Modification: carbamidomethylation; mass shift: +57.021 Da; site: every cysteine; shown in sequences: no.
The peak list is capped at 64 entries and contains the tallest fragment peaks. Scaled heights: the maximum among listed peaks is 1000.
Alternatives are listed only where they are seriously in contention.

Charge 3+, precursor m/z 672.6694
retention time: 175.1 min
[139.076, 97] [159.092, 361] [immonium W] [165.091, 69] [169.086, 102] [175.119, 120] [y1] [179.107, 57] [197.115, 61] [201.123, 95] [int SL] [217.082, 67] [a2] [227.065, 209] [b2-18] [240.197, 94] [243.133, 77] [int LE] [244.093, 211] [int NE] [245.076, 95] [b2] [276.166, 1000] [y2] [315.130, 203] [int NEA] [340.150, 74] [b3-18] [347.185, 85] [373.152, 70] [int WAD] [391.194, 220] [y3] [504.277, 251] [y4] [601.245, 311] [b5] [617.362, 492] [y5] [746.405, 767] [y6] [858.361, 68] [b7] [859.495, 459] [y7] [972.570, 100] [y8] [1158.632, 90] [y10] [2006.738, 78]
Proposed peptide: [+42.0106]-DSLNEAWADLLELLDTR
How sure: highly likely
Next best: n/a
Mods: acetylation on the N-terminus
Calculated monoisotopic mass: 2014.9848 Da
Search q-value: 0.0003
Protein: Spectrin beta chain (Sptbn2, Q68FG2)
Taxon: Mus musculus
Order not shown by the fragments: D1-S2, L3-E5, A6-W7, A8-D9

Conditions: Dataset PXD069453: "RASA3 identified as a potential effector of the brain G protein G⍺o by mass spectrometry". The analysed material came from Mus musculus. Recorded for this sample: material: whole brain lysate immunoprecipitate; treatment: control IgG IP; extract: gel plug in-gel tryptic digest. Proteins were cut into peptides with trypsin. Instrument for these spectra: Q Exactive Plus.